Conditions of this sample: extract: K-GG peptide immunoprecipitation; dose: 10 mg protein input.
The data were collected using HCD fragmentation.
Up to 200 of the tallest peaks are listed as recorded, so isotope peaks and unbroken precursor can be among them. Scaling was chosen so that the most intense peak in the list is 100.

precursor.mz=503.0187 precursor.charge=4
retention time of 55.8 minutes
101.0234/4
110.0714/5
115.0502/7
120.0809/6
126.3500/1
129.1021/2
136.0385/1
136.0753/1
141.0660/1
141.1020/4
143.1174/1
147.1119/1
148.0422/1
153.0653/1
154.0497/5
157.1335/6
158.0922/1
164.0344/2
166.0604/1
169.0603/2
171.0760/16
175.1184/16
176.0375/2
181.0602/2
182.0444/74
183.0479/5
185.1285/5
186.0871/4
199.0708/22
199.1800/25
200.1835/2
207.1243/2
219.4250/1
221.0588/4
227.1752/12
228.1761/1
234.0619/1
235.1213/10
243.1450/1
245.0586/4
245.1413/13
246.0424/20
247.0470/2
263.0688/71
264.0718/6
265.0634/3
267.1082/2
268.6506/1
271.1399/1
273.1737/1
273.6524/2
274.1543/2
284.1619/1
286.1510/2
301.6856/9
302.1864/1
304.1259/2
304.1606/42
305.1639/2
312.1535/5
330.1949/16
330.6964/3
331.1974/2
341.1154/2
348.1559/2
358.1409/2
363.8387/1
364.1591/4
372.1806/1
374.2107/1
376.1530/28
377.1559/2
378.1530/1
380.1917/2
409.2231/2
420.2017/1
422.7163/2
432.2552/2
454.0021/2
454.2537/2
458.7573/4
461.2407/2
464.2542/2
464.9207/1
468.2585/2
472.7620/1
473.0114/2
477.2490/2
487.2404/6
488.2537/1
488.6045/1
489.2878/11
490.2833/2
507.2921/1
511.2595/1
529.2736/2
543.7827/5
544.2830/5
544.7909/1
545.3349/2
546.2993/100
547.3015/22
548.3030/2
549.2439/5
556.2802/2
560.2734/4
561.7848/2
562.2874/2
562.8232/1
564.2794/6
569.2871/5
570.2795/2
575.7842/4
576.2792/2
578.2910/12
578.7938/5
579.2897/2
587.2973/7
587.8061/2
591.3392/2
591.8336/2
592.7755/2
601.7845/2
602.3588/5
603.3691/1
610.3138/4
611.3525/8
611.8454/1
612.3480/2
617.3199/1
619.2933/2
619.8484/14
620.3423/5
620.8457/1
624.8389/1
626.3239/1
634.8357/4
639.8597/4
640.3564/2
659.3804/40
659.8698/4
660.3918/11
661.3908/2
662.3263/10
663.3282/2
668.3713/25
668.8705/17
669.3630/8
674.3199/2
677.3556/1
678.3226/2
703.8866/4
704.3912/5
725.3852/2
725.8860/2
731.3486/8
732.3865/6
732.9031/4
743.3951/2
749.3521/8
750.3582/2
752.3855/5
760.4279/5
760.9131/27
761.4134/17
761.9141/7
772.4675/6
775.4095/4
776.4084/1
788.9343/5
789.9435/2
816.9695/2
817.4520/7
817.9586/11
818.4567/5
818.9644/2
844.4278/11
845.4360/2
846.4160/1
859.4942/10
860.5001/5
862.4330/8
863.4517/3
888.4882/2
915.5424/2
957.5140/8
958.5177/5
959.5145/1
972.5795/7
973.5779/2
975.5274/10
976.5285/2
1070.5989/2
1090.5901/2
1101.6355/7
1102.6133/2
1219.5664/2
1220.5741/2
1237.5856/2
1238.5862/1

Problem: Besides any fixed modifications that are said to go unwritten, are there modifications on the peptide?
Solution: Yes, record oxidation on M2.

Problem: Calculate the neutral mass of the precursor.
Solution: 2008.046 Da [(m/z − 1.00728) × 4].

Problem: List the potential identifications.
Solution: DM[Oxidation]LLANPHELSLLKERN (prob. 0.99)

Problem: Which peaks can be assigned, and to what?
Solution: 110.0714 (H immonium); 115.0502 (y1-H2O); 157.1335 (int LA-CO); 158.0922 (int AN-CO); 185.1285 (int LA); 186.0871 (int AN); 199.0708 (b2-CH4SO); 199.1800 (int LL-CO); 200.1835 (int LL-CO isotope); 227.1752 (int LL); 228.1761 (int LL isotope); 245.0586 (b2-H2O); 263.0688 (b2); 264.0718 (b2 isotope); 267.1082 (int HE); 273.6524 (y4(2+)); 286.1510 (int ER); 312.1535 (b3-CH4SO); 330.1949 (y5(2+)); 330.6964 (y5(2+) isotope); 331.1974 (y5(2+) 2nd isotope); 348.1559 (a3); 358.1409 (b3-H2O); 364.1591 (int PHE); 374.2107 (int M[Oxidation]LL); 376.1530 (b3); 377.1559 (b3 isotope); 380.1917 (int HEL); 420.2017 (int ANPH); 529.2736 (y4-NH3); 546.2993 (y4); 547.3015 (y4 isotope); 548.3030 (y4 2nd isotope); 560.2734 (b5); 564.2794 (int PHELS); 575.7842 (b10(2+)); 610.3138 (b6-CH4SO); 619.2933 (b11(2+)); 619.8484 (y10(2+)); 659.3804 (y5); 668.3713 (y11(2+)); 668.8705 (y11(2+) isotope); 674.3199 (b6); 677.3556 (int PHELSL); 725.3852 (y12(2+)); 725.8860 (y12(2+) isotope); 732.3865 (b13(2+)); 760.9131 (y13(2+)); 761.4134 (y13(2+) isotope); 761.9141 (y13(2+) 2nd isotope); 772.4675 (y6); 817.4520 (y14(2+)); 817.9586 (y14(2+) isotope); 818.4567 (y14(2+) 2nd isotope); 818.9644 (y14(2+) 3rd isotope); 844.4278 (b8-CH4SO); 845.4360 (b8-CH4SO isotope); 859.4942 (y7); 860.5001 (y7 isotope); 972.5795 (y8); 973.5779 (y8 isotope); 1101.6355 (y9); 1219.5664 (b11-H2O); 1220.5741 (b11-H2O isotope); 1237.5856 (b11); 1238.5862 (b11 isotope)

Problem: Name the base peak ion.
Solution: The peak at m/z 546.2993 comes from y4, that is, the last 4 residues (KERN), charge 1+.

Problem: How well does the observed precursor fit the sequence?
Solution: With a calculated m/z of 503.0176, the error comes to +2.3 ppm.